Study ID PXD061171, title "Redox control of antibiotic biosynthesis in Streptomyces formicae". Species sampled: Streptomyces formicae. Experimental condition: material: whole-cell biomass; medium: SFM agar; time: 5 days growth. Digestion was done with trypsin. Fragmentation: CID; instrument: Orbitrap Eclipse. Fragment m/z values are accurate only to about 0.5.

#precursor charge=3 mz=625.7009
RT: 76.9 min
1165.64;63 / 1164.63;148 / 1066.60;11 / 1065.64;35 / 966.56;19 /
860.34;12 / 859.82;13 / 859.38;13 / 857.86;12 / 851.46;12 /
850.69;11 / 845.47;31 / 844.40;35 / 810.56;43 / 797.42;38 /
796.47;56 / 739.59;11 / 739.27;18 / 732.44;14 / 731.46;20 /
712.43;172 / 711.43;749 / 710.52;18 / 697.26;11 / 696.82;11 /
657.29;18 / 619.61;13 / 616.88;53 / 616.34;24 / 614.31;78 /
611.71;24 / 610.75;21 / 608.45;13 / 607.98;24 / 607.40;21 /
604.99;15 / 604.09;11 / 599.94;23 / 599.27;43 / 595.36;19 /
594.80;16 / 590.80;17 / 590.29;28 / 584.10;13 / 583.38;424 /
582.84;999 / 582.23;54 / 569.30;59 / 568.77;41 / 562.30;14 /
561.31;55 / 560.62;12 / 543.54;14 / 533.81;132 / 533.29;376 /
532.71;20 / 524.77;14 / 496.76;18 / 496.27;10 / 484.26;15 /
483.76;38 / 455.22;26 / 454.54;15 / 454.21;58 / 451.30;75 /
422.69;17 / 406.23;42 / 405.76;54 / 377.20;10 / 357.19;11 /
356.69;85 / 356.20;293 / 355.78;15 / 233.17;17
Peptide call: (+304.21)-YGVQVDVVPYK(+304.21)
Conf.: 0.99
Modifications: a TMTpro tag on the N-terminus and a TMTpro tag on K11; Formula: C76[13C]14H141N15[15N]4O23; Monoisotopic mass: 1874.0799 Da; Matched intensity: 62%; Cleavages seen: 5 of 10; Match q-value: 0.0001; Protein match: Translation elongation factor G-related protein (KY5_1312, A0A291Q3J0); Protein positions: 506-516; Protein's organism: Streptomyces formicae; Order not shown by the fragments: Y1-D6
Fragment matches: y3++ at 356.20; y4++ at 405.76; y1 at 451.30; b6++ at 483.76; b7++ at 533.29; b8++ at 582.84; y2 at 614.31; y3 at 711.43; y3 13C at 712.43; y4 at 810.56; b7 at 1065.64; b7 13C at 1066.60; b8 at 1164.63; b8 13C at 1165.64